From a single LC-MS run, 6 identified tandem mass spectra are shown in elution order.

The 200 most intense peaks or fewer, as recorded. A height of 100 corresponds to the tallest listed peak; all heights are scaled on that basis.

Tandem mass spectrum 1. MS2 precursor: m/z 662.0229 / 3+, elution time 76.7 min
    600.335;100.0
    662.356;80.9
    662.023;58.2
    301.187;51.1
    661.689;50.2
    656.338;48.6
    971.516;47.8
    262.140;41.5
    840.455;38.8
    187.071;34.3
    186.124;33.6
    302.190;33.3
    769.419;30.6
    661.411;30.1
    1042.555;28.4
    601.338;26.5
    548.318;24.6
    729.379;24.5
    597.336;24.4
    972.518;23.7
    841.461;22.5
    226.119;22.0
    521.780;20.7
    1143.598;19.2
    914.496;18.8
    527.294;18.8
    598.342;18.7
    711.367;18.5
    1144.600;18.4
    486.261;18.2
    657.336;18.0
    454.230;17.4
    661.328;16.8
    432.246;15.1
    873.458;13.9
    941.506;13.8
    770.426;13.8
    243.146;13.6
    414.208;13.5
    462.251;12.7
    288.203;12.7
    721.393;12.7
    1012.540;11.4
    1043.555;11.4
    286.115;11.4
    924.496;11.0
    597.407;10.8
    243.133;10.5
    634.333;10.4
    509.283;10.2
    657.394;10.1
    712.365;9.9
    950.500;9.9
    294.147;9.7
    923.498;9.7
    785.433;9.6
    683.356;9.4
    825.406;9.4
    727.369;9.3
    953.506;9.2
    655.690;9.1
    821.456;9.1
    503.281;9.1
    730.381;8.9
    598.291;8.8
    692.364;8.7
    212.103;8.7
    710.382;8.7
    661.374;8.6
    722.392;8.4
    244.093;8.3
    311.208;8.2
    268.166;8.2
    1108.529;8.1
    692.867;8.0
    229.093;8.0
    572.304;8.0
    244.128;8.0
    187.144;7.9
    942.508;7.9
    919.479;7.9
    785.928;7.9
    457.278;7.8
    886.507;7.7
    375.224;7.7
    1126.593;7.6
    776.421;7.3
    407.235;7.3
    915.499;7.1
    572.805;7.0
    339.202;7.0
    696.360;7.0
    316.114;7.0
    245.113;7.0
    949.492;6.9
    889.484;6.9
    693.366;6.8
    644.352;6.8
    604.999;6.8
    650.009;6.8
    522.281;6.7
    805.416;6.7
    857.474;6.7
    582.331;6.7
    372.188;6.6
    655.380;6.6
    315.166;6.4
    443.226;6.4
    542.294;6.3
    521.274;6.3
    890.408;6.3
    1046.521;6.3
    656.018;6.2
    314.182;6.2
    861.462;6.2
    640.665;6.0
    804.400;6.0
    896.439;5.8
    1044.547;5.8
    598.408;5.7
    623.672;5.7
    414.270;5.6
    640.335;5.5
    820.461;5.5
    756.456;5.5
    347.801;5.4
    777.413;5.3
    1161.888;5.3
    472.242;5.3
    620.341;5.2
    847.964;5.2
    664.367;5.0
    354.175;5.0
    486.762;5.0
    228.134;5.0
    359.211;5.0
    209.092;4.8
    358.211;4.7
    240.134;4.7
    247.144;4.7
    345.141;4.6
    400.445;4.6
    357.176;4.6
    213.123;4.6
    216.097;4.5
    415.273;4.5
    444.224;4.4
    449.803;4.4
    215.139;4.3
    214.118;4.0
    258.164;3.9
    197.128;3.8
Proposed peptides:
- GGGGGKLELATAGGKEPAGIDK via the M+1 peak (very high, 99%)
PTMs: none
Elemental formula: C84H143N25O30
Calculated monoisotopic mass: 1982.0433 Da
Order not shown by the fragments: D21-K22
Annotated peaks: y2 (262.140), y3 (375.224), y4 (432.246), y5 (503.281), y6 (600.335), y7 (729.379), y8 (857.474), y9 (914.496), y10 (971.516), y10++ (486.261), y11 (1042.555), y11++ (521.780), y12 (1143.598), y12++ (572.304), y14++ (664.367), y16++ (785.433), y20+++ (623.672), b4 (229.093), b5 (286.115), b6 (414.208), b7 (527.294), b8 (656.338), b9 (769.419), b10 (840.455), b11 (941.506), b12 (1012.540), b14 (1126.593), b16++ (692.364), b20++ (861.462), y2-H2O (244.128), y2-NH3 (245.113), y6-H2O (582.331), y7-H2O (711.367), y10-H2O (953.506), b7-H2O (509.283), b11-H2O (923.498), b11-H2O++ (462.251), b16-H2O++ (683.356), prec-H2O+++ (655.690), prec+++ (661.689), internal GK (186.124), internal LE-CO (215.139), internal PAG (226.119), internal LE (243.133), internal GGK (243.146), internal AGGK (314.182), internal GKE (315.166), internal PAGI (339.202), internal AGID (357.176), internal GGKE (372.188), internal PAGID (454.230), y10++ M+1 (486.762), y11++ M+1 (522.281), y12++ M+1 (572.805), y6 M+1 (601.338), b8 M+1 (657.336), prec+++ M+1 (662.023), prec+++ M+2 (662.356), b16++ M+1 (692.867), b16++ M+2 (693.366), y7-H2O M+1 (712.365), y7 M+1 (730.381), b9 M+1 (770.426), y16++ M+1 (785.928), b10 M+1 (841.461), y9 M+1 (915.499), b11-H2O M+1 (924.496), b11 M+1 (942.508), y10 M+1 (972.518), y11 M+1 (1043.555), y12 M+1 (1144.600)

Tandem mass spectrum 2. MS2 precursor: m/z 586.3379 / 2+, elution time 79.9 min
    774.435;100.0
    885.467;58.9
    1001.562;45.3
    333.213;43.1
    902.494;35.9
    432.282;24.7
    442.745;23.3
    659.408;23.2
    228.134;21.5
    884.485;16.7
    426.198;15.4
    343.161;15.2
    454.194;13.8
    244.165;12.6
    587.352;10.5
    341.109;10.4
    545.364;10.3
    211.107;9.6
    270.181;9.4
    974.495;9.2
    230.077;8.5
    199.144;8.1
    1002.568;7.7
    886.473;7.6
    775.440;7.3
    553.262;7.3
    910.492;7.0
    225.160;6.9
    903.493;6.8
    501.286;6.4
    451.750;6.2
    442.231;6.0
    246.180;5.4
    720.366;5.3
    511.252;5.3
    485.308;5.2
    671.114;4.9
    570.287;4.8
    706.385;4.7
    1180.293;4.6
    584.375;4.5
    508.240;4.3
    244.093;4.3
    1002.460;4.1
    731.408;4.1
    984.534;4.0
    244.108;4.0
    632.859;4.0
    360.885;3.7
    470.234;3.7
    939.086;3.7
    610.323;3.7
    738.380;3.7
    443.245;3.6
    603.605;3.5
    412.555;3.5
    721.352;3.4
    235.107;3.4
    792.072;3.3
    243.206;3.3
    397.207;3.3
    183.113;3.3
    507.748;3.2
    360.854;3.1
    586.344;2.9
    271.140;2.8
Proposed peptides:
- AVVQN[Deamidated]NIVSVK (very high, 98%)
PTMs: deamidation on N5
Elemental formula: C51H90N14O17
Calculated monoisotopic mass: 1170.6608 Da
Order not shown by the fragments: A1-V2, V10-K11
Annotated peaks: y2 (246.180), y3 (333.213), y4 (432.282), y5 (545.364), y6 (659.408), y7 (774.435), y8 (902.494), y8++ (451.750), y9 (1001.562), y9++ (501.286), b3 (270.181), y8-H2O (884.485), y8-NH3 (885.467), y8-H2O++ (442.745), y9-NH3 (984.534), internal VV (199.144), internal VQ (228.134), internal N[Deamidated]N (230.077), internal QN[Deamidated] (244.093), internal VQN[Deamidated] (343.161), internal VVQN[Deamidated] (442.231), y8-H2O++ M+1 (443.245), y7 M+1 (775.440), y8-NH3 M+1 (886.473), y8 M+1 (903.493), y9 M+1 (1002.568)

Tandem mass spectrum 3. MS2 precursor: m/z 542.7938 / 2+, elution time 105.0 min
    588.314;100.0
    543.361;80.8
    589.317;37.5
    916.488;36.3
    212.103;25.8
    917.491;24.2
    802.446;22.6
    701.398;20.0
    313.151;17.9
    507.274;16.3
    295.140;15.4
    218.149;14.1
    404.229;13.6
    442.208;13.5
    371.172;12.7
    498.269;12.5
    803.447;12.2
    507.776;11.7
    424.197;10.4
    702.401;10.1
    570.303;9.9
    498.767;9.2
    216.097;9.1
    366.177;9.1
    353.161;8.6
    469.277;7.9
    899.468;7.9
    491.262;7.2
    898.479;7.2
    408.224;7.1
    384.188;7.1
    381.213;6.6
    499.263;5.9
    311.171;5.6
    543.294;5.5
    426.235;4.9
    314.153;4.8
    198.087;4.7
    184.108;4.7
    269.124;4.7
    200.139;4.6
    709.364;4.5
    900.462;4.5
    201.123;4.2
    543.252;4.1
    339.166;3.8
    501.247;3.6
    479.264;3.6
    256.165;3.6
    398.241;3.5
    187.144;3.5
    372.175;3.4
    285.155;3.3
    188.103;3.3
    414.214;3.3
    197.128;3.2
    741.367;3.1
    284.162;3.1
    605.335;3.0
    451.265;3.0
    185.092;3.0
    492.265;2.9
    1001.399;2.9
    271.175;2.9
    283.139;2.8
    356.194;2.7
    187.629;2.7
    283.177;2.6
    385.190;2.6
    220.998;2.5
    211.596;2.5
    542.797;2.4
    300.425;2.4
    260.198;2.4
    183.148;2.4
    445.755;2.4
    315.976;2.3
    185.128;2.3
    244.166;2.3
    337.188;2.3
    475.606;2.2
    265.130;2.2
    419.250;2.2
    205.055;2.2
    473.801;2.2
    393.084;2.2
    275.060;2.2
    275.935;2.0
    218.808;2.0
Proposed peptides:
- APNTLPSWAK (very high, 99%)
PTMs: none
Elemental formula: C50H77N13O14
Calculated monoisotopic mass: 1083.5713 Da
Order not shown by the fragments: A9-K10
Annotated peaks: y2 (218.149), y3 (404.229), y4 (491.262), y5 (588.314), y6 (701.398), y7 (802.446), y8 (916.488), y9++ (507.274), b3 (283.139), b4 (384.188), y2-H2O (200.139), y2-NH3 (201.123), y5-H2O (570.303), y8-H2O (898.479), y8-NH3 (899.468), y9-H2O++ (498.269), b3-H2O (265.130), b4-H2O (366.177), b5-H2O (479.264), a4 (356.194), internal PN-CO (184.108), internal PS (185.092), internal NT-CO (188.103), internal NT-H2O (198.087), internal PN (212.103), internal NT (216.097), internal PNT-H2O (295.140), internal PNT (313.151), internal PSW-H2O (353.161), internal PSW (371.172), internal PNTL (426.235), internal PSWA (442.208), internal PNT M+1 (314.153), internal PSW M+1 (372.175), b4 M+1 (385.190), y4 M+1 (492.265), y9-H2O++ M+1 (498.767), y9++ M+1 (507.776), y5 M+1 (589.317), y6 M+1 (702.401), y7 M+1 (803.447), y8 M+1 (917.491)

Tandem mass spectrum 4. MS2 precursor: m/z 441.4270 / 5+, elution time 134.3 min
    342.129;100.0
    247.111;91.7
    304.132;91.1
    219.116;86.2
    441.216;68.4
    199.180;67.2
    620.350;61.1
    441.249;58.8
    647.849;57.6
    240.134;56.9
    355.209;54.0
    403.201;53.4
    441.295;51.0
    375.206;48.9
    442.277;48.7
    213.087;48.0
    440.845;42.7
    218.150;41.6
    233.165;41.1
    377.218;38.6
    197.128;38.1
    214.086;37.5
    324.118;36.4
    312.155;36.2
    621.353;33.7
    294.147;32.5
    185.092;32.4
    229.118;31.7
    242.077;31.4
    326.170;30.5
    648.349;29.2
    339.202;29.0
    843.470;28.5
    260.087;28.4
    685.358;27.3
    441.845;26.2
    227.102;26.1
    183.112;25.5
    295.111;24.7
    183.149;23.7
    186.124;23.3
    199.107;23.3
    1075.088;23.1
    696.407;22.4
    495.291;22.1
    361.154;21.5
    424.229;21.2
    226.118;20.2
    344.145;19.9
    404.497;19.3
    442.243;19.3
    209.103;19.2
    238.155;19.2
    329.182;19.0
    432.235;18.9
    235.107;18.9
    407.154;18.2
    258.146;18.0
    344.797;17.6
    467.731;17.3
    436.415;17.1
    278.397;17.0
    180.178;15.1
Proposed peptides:
- M[Oxidation]VGVVGSDFGKEHFDLLHAK via the M+1 peak (high, 90%)
PTMs: oxidation on M1
Elemental formula: C99H152N26O29S
Calculated monoisotopic mass: 2201.0939 Da
Order not shown by the fragments: M1-V2, V5-F9, G10-H13, D15-L17, A19-K20
Annotated peaks: y2 (218.150), y3 (355.209), y6 (696.407), y7 (843.470), y11++ (647.849), y11+++ (432.235), b2 (247.111), b3 (304.132), b4 (403.201), b2-CH4SO (183.112), b3-CH4SO (240.134), b4-CH4SO (339.202), b6-CH4SO (495.291), a2 (219.116), a4 (375.206), internal GSD-H2O (242.077), internal GSD (260.087), internal GSDF (407.154), y11++ M+1 (648.349)

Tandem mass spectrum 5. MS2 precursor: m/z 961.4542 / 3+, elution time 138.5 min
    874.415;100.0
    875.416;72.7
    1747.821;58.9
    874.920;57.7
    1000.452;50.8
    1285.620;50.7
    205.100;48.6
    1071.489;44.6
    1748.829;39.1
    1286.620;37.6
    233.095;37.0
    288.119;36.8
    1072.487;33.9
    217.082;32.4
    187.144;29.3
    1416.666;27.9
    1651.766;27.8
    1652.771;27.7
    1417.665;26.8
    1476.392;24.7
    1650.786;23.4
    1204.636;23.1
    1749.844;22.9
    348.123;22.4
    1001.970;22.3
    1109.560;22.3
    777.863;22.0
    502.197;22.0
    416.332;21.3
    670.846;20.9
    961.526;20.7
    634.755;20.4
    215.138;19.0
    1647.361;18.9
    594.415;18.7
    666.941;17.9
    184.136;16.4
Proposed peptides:
- TMTDALGTEITPPHMTIASYGGTGTAMR via the M+1 peak (high, 90%)
PTMs: none
Elemental formula: C121H197N33O42S3
Calculated monoisotopic mass: 2880.3456 Da
Order not shown by the fragments: T1-M2, T3-T11, P13-H14, T16-I17, S19-R28
Annotated peaks: y10 (1000.452), y11 (1071.489), y13 (1285.620), y14 (1416.666), y16 (1650.786), y17 (1747.821), y17++ (874.415), b2 (233.095), b5-H2O (502.197), a2 (205.100), internal IT-CO (187.144), internal IT (215.138), internal TD (217.082), internal TDA (288.119), internal MTD (348.123), y17++ M+1 (874.920), y17++ M+2 (875.416), y11 M+1 (1072.487), y13 M+1 (1286.620), y14 M+1 (1417.665), y17 M+1 (1748.829), y17 M+2 (1749.844)

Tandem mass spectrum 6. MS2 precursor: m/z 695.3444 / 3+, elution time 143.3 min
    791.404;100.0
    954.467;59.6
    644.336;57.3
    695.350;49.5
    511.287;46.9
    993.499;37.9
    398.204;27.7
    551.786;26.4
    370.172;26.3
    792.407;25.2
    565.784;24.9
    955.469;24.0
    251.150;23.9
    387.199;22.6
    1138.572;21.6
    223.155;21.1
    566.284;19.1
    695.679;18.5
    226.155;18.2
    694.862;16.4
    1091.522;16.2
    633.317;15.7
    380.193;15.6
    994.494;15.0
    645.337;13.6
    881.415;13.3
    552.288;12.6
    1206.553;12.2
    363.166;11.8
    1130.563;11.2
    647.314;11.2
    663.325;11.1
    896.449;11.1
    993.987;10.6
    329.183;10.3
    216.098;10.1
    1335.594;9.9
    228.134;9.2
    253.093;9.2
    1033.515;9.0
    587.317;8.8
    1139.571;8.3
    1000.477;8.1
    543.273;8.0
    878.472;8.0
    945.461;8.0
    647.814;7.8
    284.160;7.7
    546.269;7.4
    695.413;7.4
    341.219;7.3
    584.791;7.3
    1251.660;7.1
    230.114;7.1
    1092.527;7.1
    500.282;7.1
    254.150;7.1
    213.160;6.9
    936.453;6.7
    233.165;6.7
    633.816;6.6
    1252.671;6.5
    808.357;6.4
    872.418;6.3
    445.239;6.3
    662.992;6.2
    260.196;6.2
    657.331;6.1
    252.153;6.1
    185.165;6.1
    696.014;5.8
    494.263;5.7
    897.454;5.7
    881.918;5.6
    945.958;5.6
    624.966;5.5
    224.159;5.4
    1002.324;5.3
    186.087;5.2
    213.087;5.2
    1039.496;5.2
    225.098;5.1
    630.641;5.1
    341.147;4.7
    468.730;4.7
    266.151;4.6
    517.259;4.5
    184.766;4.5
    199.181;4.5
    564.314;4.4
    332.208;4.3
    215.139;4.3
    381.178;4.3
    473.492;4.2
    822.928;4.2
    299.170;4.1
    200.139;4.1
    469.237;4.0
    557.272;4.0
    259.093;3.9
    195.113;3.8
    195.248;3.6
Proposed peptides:
- PPKGQQLEDHYFGSIPDR (very high, 99%)
PTMs: none
Elemental formula: C93H138N26O29
Calculated monoisotopic mass: 2083.0123 Da
Order not shown by the fragments: G4-L7, P16-R18
Annotated peaks: y3 (387.199), y4 (500.282), y5 (587.317), y6 (644.336), y7 (791.404), y8 (954.467), y9 (1091.522), y9++ (546.269), y10 (1206.553), y11 (1335.594), y15++ (881.415), y16++ (945.461), y16+++ (630.641), y17++ (993.987), y17+++ (662.992), b2 (195.113), b8 (878.472), b9 (993.499), b10 (1130.563), b10++ (565.784), b11++ (647.314), y3-NH3 (370.172), y8-H2O (936.453), y8-H2O++ (468.730), b10-NH3++ (557.272), prec+++ (695.350), internal GQ (186.087), internal PD (213.087), internal DH-CO (225.098), internal PK (226.155), internal DH (253.093), b10++ M+1 (566.284), y6 M+1 (645.337), b11++ M+1 (647.814), y17+++ M+1 (663.325), prec+++ M+1 (695.679), prec+++ M+2 (696.014), y7 M+1 (792.407), y15++ M+1 (881.918), y16++ M+1 (945.958), y8 M+1 (955.469), y17++ M+1 (994.494), y9 M+1 (1092.527)

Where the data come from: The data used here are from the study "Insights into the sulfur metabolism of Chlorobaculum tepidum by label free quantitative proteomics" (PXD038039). The sample under study is from Chlorobaculum tepidum TLS. Experimental condition: material: whole cell lysate; time: 40 hours post incubation. The protein sample was treated with trypsin for digestion. The technique used to fragment the peptides was HCD.